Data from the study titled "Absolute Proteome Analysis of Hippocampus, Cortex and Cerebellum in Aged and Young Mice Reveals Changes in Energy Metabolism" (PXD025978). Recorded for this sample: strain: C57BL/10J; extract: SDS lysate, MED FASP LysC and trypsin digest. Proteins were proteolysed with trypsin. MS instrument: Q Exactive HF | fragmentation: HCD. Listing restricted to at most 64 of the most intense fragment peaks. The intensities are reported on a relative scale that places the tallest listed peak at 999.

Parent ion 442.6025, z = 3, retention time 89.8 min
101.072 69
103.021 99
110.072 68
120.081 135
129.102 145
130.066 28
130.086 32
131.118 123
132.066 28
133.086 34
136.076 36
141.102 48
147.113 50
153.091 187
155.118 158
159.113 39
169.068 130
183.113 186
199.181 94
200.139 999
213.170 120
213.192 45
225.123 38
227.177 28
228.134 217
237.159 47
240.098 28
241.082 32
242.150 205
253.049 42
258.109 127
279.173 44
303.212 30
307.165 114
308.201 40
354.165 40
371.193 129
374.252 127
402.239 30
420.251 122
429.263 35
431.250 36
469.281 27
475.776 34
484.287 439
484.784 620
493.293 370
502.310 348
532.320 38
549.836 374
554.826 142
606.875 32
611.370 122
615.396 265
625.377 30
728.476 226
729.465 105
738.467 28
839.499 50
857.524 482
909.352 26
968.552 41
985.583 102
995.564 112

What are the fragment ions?
ion	m/z
y1	147.11
y2	303.21
y3	374.25
y4	502.31
y5	615.40
y5^2+	308.20
y6	728.48
y7	857.52
y7^2+	429.26
y8	985.58
y8^2+	493.29
y9^2+	549.84
b2	228.13
b4	469.28
y1-H2O	129.10
y1-NH3	130.09
y8-NH3	968.55
y8-H2O^2+	484.29
y8-NH3^2+	484.78
a2	200.14
LI-CO internal	199.18
LI internal	227.18
QE-H2O internal	240.10
IQ internal	242.15
QE internal	258.11
IQE internal	371.19
Imm-Q	101.07

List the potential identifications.
NLIQELLQARK - 99%

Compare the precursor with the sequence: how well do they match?
Error +2.2 ppm vs. calculated m/z 442.6015.

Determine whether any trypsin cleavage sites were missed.
Uncut after R10; total 1.

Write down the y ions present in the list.
y1, y2, y3, y4, y5, y6, y7, y8 and y9.